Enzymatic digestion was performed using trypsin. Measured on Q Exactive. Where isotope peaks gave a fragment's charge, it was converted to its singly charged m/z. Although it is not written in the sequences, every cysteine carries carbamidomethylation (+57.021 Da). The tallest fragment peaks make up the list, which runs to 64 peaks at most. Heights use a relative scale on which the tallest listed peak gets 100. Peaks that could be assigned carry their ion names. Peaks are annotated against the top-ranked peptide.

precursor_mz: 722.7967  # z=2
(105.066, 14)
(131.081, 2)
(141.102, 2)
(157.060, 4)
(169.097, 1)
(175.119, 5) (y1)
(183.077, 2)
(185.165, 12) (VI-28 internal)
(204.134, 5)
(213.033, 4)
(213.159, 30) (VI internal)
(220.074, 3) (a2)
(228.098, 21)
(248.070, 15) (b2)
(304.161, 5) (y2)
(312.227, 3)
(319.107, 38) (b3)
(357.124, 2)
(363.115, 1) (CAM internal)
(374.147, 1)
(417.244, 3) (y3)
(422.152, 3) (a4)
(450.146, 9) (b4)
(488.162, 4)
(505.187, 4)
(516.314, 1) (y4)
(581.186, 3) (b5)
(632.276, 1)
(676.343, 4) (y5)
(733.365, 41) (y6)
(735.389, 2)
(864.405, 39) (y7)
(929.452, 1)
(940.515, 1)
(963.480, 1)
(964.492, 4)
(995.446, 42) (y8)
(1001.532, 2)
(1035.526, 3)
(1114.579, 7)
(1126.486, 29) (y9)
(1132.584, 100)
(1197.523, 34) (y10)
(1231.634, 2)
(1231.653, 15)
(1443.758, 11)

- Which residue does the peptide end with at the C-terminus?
  R (arginine).

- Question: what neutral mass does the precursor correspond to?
  It is 1443.579 Da, since (m/z − 1.00728) × 2 gives that value.

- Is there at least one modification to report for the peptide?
  No modifications to list.

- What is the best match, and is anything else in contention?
  SCAMMMGCVIER, 0.99

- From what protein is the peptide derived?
  Large ribosomal subunit protein mL39 (MRPL39, Q9NYK5), residues 145 to 156.